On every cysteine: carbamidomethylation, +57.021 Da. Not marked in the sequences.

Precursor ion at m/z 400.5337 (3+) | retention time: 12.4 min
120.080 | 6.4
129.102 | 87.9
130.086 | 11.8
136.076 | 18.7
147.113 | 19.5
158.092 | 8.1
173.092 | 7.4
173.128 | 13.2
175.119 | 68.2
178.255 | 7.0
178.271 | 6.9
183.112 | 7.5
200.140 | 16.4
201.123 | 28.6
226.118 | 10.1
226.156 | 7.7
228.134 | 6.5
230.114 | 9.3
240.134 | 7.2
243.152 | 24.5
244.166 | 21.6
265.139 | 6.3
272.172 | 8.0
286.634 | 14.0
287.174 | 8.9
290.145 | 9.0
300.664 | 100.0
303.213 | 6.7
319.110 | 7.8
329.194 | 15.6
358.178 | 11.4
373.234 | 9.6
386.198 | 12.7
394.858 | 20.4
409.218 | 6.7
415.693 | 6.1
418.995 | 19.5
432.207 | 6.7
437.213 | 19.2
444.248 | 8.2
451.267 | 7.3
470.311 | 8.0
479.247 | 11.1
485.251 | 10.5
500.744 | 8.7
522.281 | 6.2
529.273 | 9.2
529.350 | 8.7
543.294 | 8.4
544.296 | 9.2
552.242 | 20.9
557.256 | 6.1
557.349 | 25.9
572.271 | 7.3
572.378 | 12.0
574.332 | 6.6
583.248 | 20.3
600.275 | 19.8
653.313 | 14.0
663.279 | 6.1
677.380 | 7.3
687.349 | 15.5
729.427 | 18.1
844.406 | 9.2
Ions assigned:
300.664  y(5)++
175.119  y(1)
243.152  y(4)++
394.858  prec-NH3+++
583.248  b(5)-NH3
600.275  b(5)
329.194  y(3)
358.178  y(6)++
485.251  b(4)
500.744  y(9)++
158.092  y(1)-NH3
272.172  y(2)
415.693  y(7)++
Proposed peptide: (+43.01)-RGLDDDRGPR - strong
Modified residues: carbamylation on the N-terminus
Molecular formula: C46H78N20O18
Calculated monoisotopic mass: 1198.5803 Da
Matched intensity: 33%
Species: Mus musculus
Stretches of unproven order: G2-L3

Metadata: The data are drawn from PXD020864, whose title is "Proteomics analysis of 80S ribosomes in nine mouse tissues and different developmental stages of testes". Taxon: Mus musculus. Sample details: material: liver; time: adult; extract: 80S ribosome (monosome) proteins. The protease used was trypsin. Measured on Orbitrap Fusion Lumos (HCD).